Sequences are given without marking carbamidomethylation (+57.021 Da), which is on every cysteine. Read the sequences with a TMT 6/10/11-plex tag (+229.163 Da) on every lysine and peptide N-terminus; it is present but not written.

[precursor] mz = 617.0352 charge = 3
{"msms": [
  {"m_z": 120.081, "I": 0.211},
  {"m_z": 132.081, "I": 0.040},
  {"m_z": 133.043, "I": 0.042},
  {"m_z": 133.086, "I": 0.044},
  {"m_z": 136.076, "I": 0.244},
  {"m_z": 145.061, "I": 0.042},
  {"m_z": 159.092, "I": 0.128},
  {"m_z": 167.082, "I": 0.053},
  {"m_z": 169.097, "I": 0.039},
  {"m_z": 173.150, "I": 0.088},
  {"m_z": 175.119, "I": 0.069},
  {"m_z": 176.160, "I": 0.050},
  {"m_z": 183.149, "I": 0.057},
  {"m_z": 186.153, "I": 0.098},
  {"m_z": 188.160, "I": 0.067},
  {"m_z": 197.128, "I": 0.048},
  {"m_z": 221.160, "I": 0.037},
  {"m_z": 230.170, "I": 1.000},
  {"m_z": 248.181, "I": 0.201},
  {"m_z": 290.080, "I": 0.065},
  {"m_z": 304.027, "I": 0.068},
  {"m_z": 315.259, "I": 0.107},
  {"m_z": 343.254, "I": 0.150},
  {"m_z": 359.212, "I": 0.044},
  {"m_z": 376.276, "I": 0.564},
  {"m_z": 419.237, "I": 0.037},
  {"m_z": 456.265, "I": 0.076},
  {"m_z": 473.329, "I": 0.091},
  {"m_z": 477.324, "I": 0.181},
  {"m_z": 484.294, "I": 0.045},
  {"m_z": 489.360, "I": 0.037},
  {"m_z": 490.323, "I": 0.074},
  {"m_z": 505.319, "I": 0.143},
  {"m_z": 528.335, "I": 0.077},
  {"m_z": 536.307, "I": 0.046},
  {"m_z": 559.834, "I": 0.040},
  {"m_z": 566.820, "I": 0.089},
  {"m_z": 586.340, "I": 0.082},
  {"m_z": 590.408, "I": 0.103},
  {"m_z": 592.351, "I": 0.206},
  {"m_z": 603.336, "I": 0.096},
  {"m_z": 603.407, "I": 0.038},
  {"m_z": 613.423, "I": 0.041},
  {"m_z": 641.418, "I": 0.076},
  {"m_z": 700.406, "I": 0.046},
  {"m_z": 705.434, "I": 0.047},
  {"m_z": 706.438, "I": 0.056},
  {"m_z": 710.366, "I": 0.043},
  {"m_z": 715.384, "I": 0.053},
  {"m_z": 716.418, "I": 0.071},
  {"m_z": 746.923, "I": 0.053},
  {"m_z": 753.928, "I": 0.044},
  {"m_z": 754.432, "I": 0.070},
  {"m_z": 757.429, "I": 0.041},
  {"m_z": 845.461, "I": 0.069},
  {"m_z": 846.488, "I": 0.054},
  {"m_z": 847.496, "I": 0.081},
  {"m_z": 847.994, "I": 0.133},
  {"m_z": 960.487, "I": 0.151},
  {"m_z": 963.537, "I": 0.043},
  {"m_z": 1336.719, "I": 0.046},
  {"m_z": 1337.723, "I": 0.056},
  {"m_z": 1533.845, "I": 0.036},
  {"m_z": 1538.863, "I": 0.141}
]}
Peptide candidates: none found

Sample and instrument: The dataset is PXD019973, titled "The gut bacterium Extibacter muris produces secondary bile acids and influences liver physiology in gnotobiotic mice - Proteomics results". The origin of the sample is Mus musculus. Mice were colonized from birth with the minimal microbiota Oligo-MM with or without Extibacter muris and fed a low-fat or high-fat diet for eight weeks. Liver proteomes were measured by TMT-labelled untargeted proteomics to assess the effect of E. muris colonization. The sample: material: liver. The protease used was trypsin. Spectra from Q Exactive HF.